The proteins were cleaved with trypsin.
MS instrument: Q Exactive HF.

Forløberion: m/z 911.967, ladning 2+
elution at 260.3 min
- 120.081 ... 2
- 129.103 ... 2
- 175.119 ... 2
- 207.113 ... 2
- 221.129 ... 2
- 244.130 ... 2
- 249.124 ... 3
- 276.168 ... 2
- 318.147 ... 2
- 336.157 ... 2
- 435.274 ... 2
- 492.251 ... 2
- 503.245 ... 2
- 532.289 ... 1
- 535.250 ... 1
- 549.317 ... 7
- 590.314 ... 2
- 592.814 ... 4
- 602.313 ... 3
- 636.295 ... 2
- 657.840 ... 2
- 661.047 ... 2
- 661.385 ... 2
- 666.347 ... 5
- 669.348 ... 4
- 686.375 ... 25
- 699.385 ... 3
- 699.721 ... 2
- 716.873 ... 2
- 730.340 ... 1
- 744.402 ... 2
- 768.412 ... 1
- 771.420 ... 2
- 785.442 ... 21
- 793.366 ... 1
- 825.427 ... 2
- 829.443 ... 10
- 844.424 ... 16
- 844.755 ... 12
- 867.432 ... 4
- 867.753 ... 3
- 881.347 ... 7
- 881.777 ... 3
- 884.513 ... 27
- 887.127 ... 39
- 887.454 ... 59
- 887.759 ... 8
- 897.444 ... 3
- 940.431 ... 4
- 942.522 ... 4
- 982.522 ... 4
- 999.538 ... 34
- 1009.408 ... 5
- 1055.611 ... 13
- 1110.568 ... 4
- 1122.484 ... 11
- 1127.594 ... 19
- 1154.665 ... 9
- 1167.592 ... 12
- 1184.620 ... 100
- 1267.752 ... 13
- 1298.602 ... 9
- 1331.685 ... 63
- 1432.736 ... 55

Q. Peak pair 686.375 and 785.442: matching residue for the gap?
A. A residue mass of 99.068, that of valine (V), matches the observed gap of 99.067.

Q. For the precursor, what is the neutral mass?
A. M = (m/z − 1.00728) × 2 = 1821.919 Da.

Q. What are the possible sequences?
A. GVSFTFGQDVVHNFLR
How sure: 99%
Alternative assignments: none

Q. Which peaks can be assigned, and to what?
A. y10 1184.620 | y11 1331.685 | y12 1432.736 | y8 999.538 | y7 884.513 | y5 686.375 | y6 785.442 | y9 1127.594 | y10-NH3 1167.592 | y4 549.317 | y11++ 666.347 | y10++ 592.814 | y9-NH3 1110.568 | y8-NH3 982.522 | y5-NH3 669.348 | int(FT) 249.124 | int(SFT-H2O) 318.147 | y3 435.274 | y12++ 716.873 | y11-NH3++ 657.840 | int(FT-CO) 221.129 | imm(F) 120.081 | b5 492.251 | b3 244.130 | a2 129.103 | y1 175.119 | int(SFT) 336.157 | y4-NH3 532.289 | y6-NH3 768.412

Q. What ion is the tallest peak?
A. The peak at m/z 1184.620 is assigned to y10, which represents the last 10 residues (GQDVVHNFLR), charge 1+.